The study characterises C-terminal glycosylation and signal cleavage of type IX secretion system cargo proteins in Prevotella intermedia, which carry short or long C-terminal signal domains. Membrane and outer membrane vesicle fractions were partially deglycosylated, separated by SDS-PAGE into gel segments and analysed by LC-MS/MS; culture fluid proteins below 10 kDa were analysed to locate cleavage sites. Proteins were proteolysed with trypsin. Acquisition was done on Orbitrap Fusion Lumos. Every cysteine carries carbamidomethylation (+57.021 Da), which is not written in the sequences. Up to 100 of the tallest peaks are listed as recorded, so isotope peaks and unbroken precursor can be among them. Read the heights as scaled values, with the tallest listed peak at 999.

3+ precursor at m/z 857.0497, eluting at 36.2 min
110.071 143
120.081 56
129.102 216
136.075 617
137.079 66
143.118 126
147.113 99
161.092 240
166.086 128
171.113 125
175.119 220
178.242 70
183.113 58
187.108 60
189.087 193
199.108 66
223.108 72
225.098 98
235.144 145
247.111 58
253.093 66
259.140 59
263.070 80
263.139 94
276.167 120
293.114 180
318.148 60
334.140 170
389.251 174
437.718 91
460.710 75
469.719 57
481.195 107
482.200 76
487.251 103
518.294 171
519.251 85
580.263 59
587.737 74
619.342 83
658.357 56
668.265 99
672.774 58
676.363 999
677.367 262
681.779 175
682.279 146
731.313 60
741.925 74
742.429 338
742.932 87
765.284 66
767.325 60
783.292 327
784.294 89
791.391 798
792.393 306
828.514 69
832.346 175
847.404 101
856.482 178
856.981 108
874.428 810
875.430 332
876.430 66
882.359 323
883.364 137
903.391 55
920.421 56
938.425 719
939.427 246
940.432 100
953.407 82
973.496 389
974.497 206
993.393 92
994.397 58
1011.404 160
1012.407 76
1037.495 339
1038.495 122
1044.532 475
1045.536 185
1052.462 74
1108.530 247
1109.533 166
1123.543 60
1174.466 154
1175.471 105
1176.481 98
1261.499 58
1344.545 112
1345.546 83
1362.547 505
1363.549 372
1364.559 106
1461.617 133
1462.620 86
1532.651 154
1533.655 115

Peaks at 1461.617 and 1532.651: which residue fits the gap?
Spacing 71.034 -> alanine (A), residue mass 71.037.

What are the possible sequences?
ASYEVN(+0.98)HTGTDADVAVM(+15.99)DGTELTR
Chance of being right: 0.90

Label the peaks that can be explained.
{"110.071": "H immonium", "136.075": "Y immonium", "137.079": "Y immonium iso1", "143.118": "int(VA-CO)", "171.113": "int(VA)", "175.119": "y1", "225.098": "int(N(+0.98)H-CO)", "247.111": "int(VM(+15.99))", "253.093": "int(N(+0.98)H)", "259.140": "y2-NH3", "263.070": "int(M(+15.99)D)", "276.167": "y2", "293.114": "int(YE)", "318.148": "int(AVM(+15.99))", "389.251": "y3", "437.718": "y8-CH4SO++", "460.710": "y8-H2O++", "469.719": "y8++", "487.251": "y9-CH4SO++", "518.294": "y4", "519.251": "y9++", "619.342": "y5", "658.357": "y6-H2O", "672.774": "b13-H2O++", "676.363": "y6", "677.367": "y6 iso1", "681.779": "b13++", "682.279": "b13++ iso1", "731.313": "b14++", "791.391": "y7", "792.393": "y7 iso1", "874.428": "y8-CH4SO", "875.430": "y8-CH4SO iso1", "876.430": "y8-CH4SO iso2", "903.391": "b8", "920.421": "y8-H2O", "938.425": "y8", "939.427": "y8 iso1", "940.432": "y8 iso2", "973.496": "y9-CH4SO", "974.497": "y9-CH4SO iso1", "1037.495": "y9", "1038.495": "y9 iso1", "1044.532": "y10-CH4SO", "1045.536": "y10-CH4SO iso1", "1108.530": "y10", "1109.533": "y10 iso1", "1344.545": "b13-H2O", "1345.546": "b13-H2O iso1", "1362.547": "b13", "1363.549": "b13 iso1", "1364.559": "b13 iso2", "1461.617": "b14", "1462.620": "b14 iso1", "1532.651": "b15", "1533.655": "b15 iso1"}

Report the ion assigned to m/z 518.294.
The peak at m/z 518.294 belongs to y4, i.e. the last 4 residues (ELTR), charge 1+.

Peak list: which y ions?
y1, y2, y3, y4, y5, y6, y7, y8, y9 and y10.

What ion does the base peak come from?
You are looking at y6 at m/z 676.363, which corresponds to the last 6 residues (GTELTR), charge 1+.

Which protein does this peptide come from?
Porin (CTM53_07345, A0AAJ3RUD1), residues 265 to 288.